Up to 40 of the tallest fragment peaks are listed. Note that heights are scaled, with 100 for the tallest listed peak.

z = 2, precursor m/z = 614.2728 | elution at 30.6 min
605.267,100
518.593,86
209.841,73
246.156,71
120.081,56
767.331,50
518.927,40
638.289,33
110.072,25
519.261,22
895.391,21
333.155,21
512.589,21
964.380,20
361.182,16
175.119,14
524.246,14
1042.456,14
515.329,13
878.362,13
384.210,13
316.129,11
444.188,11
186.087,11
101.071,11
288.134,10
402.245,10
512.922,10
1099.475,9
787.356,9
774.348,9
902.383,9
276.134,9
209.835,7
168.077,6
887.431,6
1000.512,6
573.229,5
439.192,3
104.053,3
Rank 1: QGFQENYDAR (prob. 99%)
Backbone bonds with an ion: 9 of 9 | Taxon: Homo sapiens | Neutral mass: 1226.531 Da
Labelled peaks:
| m/z | ion |
|---|---|
| 101.071 | a1 |
| 120.081 | imm. F |
| 168.077 | b2-H2O |
| 175.119 | y1 |
| 186.087 | b2 |
| 246.156 | y2 |
| 276.134 | internal-FQ |
| 316.129 | b3-NH3 |
| 333.155 | b3 |
| 361.182 | y3 |
| 439.192 | y7-H2O^2+ |
| 444.188 | b4-NH3 |
| 524.246 | y4 |
| 573.229 | b5-NH3 |
| 605.267 | parent-H2O^2+ |
| 638.289 | y5 |
| 767.331 | y6 |
| 878.362 | y7-NH3 |
| 895.391 | y7 |
| 964.380 | b8-H2O |
| 1042.456 | y8 |
| 1099.475 | y9 |

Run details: Sample: Homo sapiens. The sample: strain: U2OS; material: cells; extract: SUMO-modified peptides enriched; method: Q Exactive HF, unfractionated; fraction: unfractionated. The proteins were cleaved with trypsin. The technique used to fragment the peptides was HCD.